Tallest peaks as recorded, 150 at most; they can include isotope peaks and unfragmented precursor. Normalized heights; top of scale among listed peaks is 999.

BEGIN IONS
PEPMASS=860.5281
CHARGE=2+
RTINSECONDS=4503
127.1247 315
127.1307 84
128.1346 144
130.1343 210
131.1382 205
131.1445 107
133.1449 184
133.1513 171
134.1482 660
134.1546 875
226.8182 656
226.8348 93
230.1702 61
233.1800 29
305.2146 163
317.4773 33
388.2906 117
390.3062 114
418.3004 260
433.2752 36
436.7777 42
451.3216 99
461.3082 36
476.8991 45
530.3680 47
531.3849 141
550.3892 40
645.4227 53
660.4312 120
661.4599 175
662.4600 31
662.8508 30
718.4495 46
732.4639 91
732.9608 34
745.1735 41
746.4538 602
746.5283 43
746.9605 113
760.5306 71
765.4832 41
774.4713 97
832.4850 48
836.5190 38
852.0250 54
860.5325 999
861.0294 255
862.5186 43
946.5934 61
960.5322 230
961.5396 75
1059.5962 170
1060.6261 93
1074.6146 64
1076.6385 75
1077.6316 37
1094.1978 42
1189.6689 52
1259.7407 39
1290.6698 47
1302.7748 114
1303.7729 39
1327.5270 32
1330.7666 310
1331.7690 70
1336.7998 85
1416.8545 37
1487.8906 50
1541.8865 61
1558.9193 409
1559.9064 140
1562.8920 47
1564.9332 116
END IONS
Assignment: (tmtpro)-ILENGEVK(tmtpro)PL - 0.99
Modifications: a TMTpro tag on the N-terminus and a TMTpro tag on K8; Formula: C66[13C]14H136N14[15N]4O22; Calculated mass: 1719.0428 Da; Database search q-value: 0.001
Explained peaks: 127.1247 is reporter ion, 127.1307 is reporter ion, 128.1346 is reporter ion, 130.1343 is reporter ion, 131.1382 is reporter ion, 131.1445 is reporter ion, 133.1449 is reporter ion, 133.1513 is reporter ion, 134.1482 is reporter ion, 134.1546 is reporter ion, 305.2146 is intact tag, 390.3062 is a1, 418.3004 is b1, 436.7777 is y5-17^2, 530.3680 is int. K(tmtpro)P, 531.3849 is b2, 660.4312 is b3, 661.4599 is y3, 662.4600 is y3 isotope, 718.4495 is int. GEVK(tmtpro), 746.4538 is b8^2, 746.9605 is b8^2 isotope, 760.5306 is y4, 774.4713 is b4, 852.0250 is parent-17^2, 860.5325 is parent^2, 861.0294 is parent^2 isotope, 946.5934 is y6, 960.5322 is b6, 961.5396 is b6 isotope, 1059.5962 is b7, 1060.6261 is y7, 1189.6689 is y8, 1302.7748 is y9, 1303.7729 is y9 isotope

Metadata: The peptides come from proteins digested with trypsin. Spectrometer: Orbitrap Fusion Lumos.